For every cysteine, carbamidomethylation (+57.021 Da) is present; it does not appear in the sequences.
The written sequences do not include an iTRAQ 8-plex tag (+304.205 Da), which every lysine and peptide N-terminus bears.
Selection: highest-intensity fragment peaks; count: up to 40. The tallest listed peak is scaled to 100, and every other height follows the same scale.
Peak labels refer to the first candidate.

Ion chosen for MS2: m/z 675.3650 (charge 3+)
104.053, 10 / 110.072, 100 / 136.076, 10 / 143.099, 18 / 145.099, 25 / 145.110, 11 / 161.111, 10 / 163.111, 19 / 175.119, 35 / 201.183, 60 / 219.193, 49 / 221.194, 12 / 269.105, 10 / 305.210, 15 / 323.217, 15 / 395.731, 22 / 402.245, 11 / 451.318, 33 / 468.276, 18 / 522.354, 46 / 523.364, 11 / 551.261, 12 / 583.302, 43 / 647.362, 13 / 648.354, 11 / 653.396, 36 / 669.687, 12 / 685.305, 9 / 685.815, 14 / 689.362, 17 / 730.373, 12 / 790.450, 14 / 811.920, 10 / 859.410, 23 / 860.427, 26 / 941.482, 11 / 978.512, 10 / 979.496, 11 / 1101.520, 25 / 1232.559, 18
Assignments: none made
Candidates, best first: not identified

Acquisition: The origin of the sample is Penaeus vannamei. Enzymatic digestion was performed using trypsin. Spectra were acquired on Q Exactive HF.